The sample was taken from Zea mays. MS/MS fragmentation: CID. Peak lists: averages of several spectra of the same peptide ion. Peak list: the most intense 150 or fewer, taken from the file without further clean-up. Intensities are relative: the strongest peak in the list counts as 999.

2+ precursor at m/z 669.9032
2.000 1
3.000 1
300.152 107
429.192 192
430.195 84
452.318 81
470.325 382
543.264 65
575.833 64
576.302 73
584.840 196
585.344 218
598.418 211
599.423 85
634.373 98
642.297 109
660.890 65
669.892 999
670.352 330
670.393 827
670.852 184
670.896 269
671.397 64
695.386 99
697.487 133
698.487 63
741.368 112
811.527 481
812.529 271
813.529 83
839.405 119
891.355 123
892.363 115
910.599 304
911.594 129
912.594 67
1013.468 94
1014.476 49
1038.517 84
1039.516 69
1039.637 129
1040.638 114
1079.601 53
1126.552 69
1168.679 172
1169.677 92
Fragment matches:
- precursor++, 669.892
- precursor++ isotope, 670.393
- y7, 811.527
- y4, 470.325
- y8, 910.599
- y7 isotope, 812.529
- precursor++ 2nd isotope, 670.896
- y10++ isotope, 585.344
- y5, 598.418
- y10++, 584.840
- b4, 429.192
- y10, 1168.679
- y6, 697.487
- y8 isotope, 911.594
- y9, 1039.637
- y9 isotope, 1040.638
- b7, 741.368
- b6, 642.297
- b3, 300.152
- y11++, 634.373
- y10 isotope, 1169.677
- y5 isotope, 599.423
- b4 isotope, 430.195
- y7 2nd isotope, 813.529
- y4-H2O, 452.318
- y8 2nd isotope, 912.594
- precursor-H2O++, 660.890
- y10-H2O++, 575.833
- precursor++ 3rd isotope, 671.397
- y6 isotope, 698.487
- b10, 1079.601
Interpretation: AVEEVNVKPILK (prob. 99%)
Molecular formula: C61H107N15O18
Share of listed intensity explained: 81%
Cleavages seen: 9 of 11